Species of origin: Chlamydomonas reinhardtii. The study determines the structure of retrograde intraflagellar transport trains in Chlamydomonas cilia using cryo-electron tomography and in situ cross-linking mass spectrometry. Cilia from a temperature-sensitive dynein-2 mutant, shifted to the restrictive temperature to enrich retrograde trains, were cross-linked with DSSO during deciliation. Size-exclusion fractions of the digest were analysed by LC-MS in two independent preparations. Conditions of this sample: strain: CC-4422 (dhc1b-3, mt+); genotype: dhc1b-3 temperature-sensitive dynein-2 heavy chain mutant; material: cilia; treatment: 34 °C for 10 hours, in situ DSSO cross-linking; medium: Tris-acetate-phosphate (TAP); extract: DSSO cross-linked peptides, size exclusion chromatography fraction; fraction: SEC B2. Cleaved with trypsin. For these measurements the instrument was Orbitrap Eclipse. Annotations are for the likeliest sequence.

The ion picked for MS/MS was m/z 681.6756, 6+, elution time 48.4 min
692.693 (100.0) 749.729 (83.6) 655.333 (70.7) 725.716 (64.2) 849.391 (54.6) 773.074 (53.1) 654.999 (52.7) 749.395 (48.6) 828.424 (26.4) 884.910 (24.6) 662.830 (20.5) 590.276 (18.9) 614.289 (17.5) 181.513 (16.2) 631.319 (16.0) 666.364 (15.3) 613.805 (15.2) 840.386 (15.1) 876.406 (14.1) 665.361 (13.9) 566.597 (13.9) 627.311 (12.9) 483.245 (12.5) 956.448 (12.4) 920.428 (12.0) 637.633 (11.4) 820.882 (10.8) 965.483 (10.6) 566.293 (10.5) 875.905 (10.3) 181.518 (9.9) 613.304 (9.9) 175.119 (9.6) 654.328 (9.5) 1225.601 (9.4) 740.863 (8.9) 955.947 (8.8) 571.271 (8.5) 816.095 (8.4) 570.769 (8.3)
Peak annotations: y1+ (175.119), y4+ (566.293), y5+ (665.361), y6+ (828.424), y7+ (965.483), y7++ (483.245), y9+ (1225.601), y9++ (613.304), y12++ (740.863), y16+++ (631.319), y17+++ (654.999), y18+++ (692.693), y19+++ (725.716), y20+++ (749.395), y21+++ (773.074), b11++ (570.769), b12++ (627.311), b13++ (662.830), b17++ (820.882), b18++ (849.391), b19++ (884.910), b20++ (920.428), b21++ (955.947), b18-H2O++ (840.386), b19-H2O++ (875.905), b11++ M+1 (571.271), y17+++ M+1 (655.333), y20+++ M+1 (749.729), b19-H2O++ M+1 (876.406), b21++ M+1 (956.448)
Sequence: TPDAATFADHLLASGGDGAAAVLASRPAPGTPYHYVIYDR
Confidence: 0.90
Other possibilities: none
Mods: none | Elemental formula: C183H274N50O57 | Calculated mass: 4084.0079 Da | Bonds covered: 18 of 39 | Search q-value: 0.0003 | Taxon: Chlamydomonas reinhardtii